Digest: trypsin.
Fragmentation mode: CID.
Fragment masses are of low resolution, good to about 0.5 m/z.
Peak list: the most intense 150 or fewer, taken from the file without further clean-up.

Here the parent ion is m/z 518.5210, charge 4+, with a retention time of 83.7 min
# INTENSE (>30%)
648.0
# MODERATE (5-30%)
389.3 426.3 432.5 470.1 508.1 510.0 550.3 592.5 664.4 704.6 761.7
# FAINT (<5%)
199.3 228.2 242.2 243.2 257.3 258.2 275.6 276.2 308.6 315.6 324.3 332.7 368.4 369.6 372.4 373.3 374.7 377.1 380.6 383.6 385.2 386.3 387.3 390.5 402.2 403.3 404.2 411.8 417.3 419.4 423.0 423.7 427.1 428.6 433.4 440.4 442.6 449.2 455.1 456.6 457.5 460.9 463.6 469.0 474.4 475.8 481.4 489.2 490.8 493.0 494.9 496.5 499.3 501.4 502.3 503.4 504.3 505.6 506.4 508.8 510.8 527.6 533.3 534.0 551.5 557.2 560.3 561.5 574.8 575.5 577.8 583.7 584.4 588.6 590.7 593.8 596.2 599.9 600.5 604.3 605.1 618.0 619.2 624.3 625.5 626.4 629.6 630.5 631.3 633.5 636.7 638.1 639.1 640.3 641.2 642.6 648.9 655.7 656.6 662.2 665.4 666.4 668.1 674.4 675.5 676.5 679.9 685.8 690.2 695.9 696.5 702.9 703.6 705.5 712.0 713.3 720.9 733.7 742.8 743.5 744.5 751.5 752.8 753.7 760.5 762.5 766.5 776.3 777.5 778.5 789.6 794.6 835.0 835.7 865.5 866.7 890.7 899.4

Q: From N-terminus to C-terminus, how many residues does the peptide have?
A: The peptide is 16 residues long.

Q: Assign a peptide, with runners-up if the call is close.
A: KLFDEFRETQINFQQK
Reliability: almost certain
Alternatives: none found

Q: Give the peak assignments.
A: 332.7 is y5²⁺ | 389.3 is b3 | 403.3 is y3 | 404.2 is y3+i | 550.3 is y4 | 551.5 is y4+i | 633.5 is b5 | 648.0 is b10²⁺ | 664.4 is y5 | 665.4 is y5+i | 704.6 is b11²⁺ | 760.5 is y6-NH3 | 761.7 is b12²⁺ | 777.5 is y6 | 778.5 is y6+i